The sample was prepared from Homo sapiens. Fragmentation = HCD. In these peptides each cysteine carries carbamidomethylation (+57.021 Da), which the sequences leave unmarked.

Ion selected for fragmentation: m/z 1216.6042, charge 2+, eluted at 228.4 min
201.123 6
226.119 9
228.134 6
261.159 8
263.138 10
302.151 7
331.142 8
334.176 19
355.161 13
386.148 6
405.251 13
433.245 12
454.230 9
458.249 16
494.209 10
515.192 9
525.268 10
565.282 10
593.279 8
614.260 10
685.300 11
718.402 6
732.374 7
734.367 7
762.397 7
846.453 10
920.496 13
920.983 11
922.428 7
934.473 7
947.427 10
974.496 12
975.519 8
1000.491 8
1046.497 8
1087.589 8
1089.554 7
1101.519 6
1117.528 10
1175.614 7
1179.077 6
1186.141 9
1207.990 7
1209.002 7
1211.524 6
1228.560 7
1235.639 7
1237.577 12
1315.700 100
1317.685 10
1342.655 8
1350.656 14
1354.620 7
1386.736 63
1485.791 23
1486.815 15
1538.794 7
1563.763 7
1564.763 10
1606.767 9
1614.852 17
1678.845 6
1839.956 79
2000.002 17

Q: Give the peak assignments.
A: 226.119 PQ internal | 261.159 FI internal | 263.138 YV internal | 302.151 y2 | 334.176 b3 | 355.161 PQE internal | 386.148 CPQ internal | 405.251 a4 | 433.245 b4 | 454.230 PQEV internal | 458.249 y3 | 515.192 CPQE internal | 525.268 PQEVA internal | 565.282 a5 | 593.279 b5 | 718.402 y5 | 846.453 y6 | 920.496 y15^2 | 947.427 b8 | 1000.491 y16^2 | 1046.497 b9 | 1087.589 y8 | 1117.528 b10 | 1315.700 y10 | 1386.736 y11 | 1485.791 y12 | 1614.852 y13 | 1839.956 y15 | 2000.002 y16

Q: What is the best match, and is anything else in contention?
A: LGYVCPQEVAPMLQQFIRPW
Match probability: 90%

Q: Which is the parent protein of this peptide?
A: Transportin-1 (TNPO1, Q92973), residues 786 to 805; the same sequence is also encoded elsewhere (other genes: 1).

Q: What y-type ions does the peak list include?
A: y2, y3, y5, y6, y8, y10, y11, y12, y13, y15 and y16.

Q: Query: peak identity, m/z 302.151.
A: The ion y2 gives the peak at m/z 302.151; it corresponds to the last 2 residues (PW), charge 1+.

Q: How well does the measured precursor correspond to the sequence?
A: The error is -10.0 ppm relative to the theoretical m/z of 1216.6163.